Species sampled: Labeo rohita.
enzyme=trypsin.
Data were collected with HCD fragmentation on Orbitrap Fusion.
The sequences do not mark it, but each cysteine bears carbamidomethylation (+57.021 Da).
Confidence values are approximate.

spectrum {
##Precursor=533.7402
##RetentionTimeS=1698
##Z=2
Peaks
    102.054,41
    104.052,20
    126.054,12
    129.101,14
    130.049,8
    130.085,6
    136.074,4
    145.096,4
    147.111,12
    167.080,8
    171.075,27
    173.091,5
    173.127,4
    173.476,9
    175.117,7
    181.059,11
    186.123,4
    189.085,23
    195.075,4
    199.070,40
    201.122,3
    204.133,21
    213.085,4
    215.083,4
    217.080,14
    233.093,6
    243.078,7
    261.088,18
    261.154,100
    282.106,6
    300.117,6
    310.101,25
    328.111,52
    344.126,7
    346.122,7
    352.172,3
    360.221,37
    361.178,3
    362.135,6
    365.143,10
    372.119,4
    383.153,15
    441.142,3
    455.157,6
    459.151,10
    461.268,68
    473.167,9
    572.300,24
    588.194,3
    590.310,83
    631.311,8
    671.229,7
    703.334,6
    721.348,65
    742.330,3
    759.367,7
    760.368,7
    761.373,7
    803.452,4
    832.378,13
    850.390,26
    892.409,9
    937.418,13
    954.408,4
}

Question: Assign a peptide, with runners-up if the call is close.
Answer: ESEMETVGGK (99%)

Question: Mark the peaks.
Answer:
147.111: y1
204.133: y2
261.154: y3
360.221: y4
461.268: y5
590.310: y6
721.348: y7
361.178: y7²⁺
850.390: y8
937.418: y9
217.080: b2
346.122: b3
129.101: y1-H2O
130.085: y1-NH3
186.123: y2-H2O
572.300: y6-H2O
703.334: y7-H2O
352.172: y7-H2O²⁺
832.378: y8-H2O
199.070: b2-H2O
328.111: b3-H2O
459.151: b4-H2O
588.194: b5-H2O
102.054: a1
189.085: a2
173.127: int TV-CO
201.122: int TV
233.093: int EM-CO
243.078: int EM-H2O
261.088: int EM
344.126: int MET-H2O
362.135: int MET
104.052: immonium M